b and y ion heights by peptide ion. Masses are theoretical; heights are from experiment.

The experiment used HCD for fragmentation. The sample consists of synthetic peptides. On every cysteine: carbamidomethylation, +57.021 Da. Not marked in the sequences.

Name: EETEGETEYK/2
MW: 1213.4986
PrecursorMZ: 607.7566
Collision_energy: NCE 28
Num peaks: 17
147.113 12 y1
259.092 22 b2
310.176 25 y2
360.140 3 b3
428.190 1 y7++
439.219 6 y3
478.714 17 y8++
489.183 1 b4
540.266 28 y4
543.235 1 y9++
546.204 1 b5
669.309 11 y5
726.330 100 y6
855.373 32 y7
905.337 1 b8
956.421 54 y8
1085.463 2 y9

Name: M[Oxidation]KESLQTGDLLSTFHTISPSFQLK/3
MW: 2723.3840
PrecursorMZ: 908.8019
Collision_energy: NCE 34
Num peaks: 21
147.113 31 y1
260.197 32 y2
268.166 16 y4++
276.138 55 b2
388.255 8 y3
405.180 25 b3
492.212 8 b4
503.729 8 b9++
535.324 9 y4
605.296 18 b5
719.409 53 y6
733.355 11 b6
806.441 100 y7
919.525 31 y8
996.525 8 y18++
1006.451 13 b9
1020.572 34 y9
1157.631 22 y10
1304.700 10 y11
1492.779 14 y13
1605.864 13 y14

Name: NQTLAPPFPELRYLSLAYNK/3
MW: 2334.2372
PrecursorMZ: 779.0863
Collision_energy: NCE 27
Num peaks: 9
243.109 20 b2
344.156 7 b3
528.278 6 b5
695.372 9 y6
855.964 5 y14++
904.491 100 y15++
940.009 36 y16++
996.551 18 y17++
1047.075 24 y18++

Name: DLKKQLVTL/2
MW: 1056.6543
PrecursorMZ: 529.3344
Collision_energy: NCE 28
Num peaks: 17
132.102 10 y1
229.118 16 b2
233.150 100 y2
332.218 4 y3
357.213 3 b3
363.729 2 b6++
413.263 12 b7++
415.279 21 y7++
463.787 23 b8++
471.821 39 y8++
485.308 3 b4
613.367 8 b5
701.456 15 y6
726.451 17 b6
825.519 68 b7
829.551 15 y7
926.567 6 b8

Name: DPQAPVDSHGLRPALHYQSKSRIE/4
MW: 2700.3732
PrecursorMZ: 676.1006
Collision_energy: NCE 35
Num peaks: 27
148.060 12 y1
213.087 12 b2
341.146 28 b3
383.200 3 y9+++
412.183 19 b4
504.278 6 y4
505.767 10 y8++
574.296 11 y9++
630.838 3 y10++
631.346 6 y16+++
660.357 22 y17+++
698.699 23 y18+++
714.883 4 y12++
719.405 18 y6
731.722 13 y19+++
764.073 100 y20+++
787.752 30 y21+++
830.438 5 y22+++
847.463 18 y7
877.987 22 y15++
946.516 14 y16++
990.032 17 y17++
1010.527 18 y8
1047.546 29 y18++
1097.080 7 y19++
1145.606 8 y20++
1147.585 3 y9

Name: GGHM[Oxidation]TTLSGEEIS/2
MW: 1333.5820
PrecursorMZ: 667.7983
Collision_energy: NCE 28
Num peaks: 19
106.050 6 y1
110.071 2 immonium H
219.134 38 y2
252.109 3 b3
348.177 5 y3
399.145 4 b4
429.692 3 b9++
494.214 33 b10++
500.192 5 b5
558.735 58 b11++
601.240 8 b6
615.277 6 b12++
621.273 3 y6
714.324 28 b7
734.357 1 y7
801.356 21 b8
858.377 9 b9
987.420 29 b10
1116.463 100 b11

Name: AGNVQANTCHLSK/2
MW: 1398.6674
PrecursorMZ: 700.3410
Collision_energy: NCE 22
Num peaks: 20
147.113 10 y1
234.145 31 y2
243.109 40 b3
342.177 68 b4
347.229 18 y3
470.236 25 b5
484.288 10 y4
529.756 10 y9++
541.273 19 b6
579.290 19 y10++
627.288 20 b12++
636.312 11 y11++
644.318 12 y5
655.316 6 b7
745.366 20 y6
859.409 46 y7
930.446 100 y8
1058.505 79 y9
1166.537 20 b11
1253.569 10 b12

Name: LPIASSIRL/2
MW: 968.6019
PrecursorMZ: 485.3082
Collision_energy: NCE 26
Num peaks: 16
132.102 1 y1
211.144 25 b2
288.203 1 y2
324.228 6 b3
380.240 2 y7++
395.265 5 b4
401.287 1 y3
419.761 3 b8++
428.766 100 y8++
482.297 1 b5
488.319 5 y4
569.329 1 b6
575.351 20 y5
646.388 52 y6
759.472 38 y7
856.525 13 y8

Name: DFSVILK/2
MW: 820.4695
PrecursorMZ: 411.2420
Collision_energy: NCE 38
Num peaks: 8
147.113 93 y1
260.197 100 y2
263.103 22 b2
350.135 3 b3
373.281 33 y3
472.349 10 y4
559.381 51 y5
706.450 7 y6

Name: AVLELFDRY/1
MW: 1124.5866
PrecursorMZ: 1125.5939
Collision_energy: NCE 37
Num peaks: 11
171.113 73 b2
284.197 82 b3
338.182 100 y2
413.239 82 b4
453.209 9 y3
526.324 14 b5
600.278 10 y4
673.392 4 b6
713.362 42 y5
842.404 5 y6
944.520 12 b8

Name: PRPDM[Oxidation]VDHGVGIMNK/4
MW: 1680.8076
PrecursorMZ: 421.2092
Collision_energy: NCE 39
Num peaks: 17
131.081 5 y2++
147.113 100 y1
233.624 38 b4++
254.161 73 b2
261.156 59 y2
307.142 28 b5++
322.148 8 b8+++
392.196 48 y3
466.241 57 b4
482.719 19 b8++
511.230 64 b9++
562.302 23 y5
589.275 21 b11++
613.276 51 b5
712.345 7 b6
718.392 6 y7
827.372 27 b7